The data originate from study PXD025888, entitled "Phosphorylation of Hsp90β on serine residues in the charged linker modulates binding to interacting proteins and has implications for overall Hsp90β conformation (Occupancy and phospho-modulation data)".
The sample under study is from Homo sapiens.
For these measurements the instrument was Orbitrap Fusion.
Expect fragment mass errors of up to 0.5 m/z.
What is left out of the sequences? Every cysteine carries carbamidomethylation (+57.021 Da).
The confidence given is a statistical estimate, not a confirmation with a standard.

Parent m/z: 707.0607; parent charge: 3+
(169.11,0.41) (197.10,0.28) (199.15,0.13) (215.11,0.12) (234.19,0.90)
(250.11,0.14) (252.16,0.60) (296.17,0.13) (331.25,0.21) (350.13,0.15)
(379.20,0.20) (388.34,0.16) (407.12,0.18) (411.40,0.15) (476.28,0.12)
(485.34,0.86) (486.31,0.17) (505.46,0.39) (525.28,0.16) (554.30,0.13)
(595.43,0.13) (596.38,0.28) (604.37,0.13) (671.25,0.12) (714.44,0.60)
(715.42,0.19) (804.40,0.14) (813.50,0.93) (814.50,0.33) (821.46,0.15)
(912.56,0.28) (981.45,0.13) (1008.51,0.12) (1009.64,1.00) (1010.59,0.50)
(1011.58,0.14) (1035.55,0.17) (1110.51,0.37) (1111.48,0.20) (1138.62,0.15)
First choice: IK[+8.0142]ELNNTCEPVVTQPK[+8.0142]PK[+8.0142] [99%]
Modified residues: a heavy SILAC label on K2, a heavy SILAC label on K16 and a heavy SILAC label on K18 | Formula: C73[13C]18H155N19[15N]6O29S | Matched intensity: 75% | Bonds covered: 11 of 17 | Observed mass: 2118.160 Da | Order not fixed by the main ion series: I1-K2, L4-T7, T13-Q14, P17-K18
Marked peaks: y2-18 = 234.19; b2 = 250.11; y2 = 252.16; b3 = 379.20; y3 = 388.34; b7(2+) = 411.40; y4 = 485.34; y4 M+1 = 486.31; y9(2+) = 505.46; b10-18(2+) or y5-18 = 595.43; y5-17 = 596.38; b10(2+) = 604.37; y6 = 714.44; y6 M+1 = 715.42; b7-17 = 804.40; y7 = 813.50; b7 = 821.46; y8 = 912.56; b8 = 981.45; y9 = 1009.64; y9 M+1 = 1010.59; b9 = 1110.51; b9 M+1 = 1111.48; y10 = 1138.62